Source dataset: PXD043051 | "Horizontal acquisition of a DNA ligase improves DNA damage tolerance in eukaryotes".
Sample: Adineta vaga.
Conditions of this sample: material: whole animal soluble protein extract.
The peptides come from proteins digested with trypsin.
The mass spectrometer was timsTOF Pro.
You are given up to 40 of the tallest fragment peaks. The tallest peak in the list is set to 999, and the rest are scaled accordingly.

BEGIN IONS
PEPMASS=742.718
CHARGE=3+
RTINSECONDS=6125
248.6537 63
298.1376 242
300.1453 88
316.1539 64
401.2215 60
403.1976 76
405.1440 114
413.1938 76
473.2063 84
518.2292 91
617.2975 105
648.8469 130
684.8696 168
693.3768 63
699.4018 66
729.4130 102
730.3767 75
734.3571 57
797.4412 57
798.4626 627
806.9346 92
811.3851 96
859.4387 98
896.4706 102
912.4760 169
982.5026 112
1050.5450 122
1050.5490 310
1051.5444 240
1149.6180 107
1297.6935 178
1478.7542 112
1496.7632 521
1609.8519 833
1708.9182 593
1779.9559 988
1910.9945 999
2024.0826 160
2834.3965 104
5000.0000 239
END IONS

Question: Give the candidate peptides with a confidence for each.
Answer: DSLMAVLEAFVHDPLLNWR - confident

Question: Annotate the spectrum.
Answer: y6+ 798.4626 | y8+ +HD 1050.5490 | y9+ +V 1149.6180 | y10++ +F 648.8469 | y12+ +EA 1496.7632 | y13+ +L 1609.8519 | y14+ +V 1708.9182 | y15+ +A 1779.9559 | y16+ +M 1910.9945 | y17+ +L 2024.0826 | b3+ +DSL 316.1539 | b5+ +MA 518.2292 | b6+ +V 617.2975 | b7+ +L 730.3767 | y7-NH3+ 896.4706 | y12-H2O+ 1478.7542 | b3-H2O+ 298.1376 | y8+ iso1 1051.5444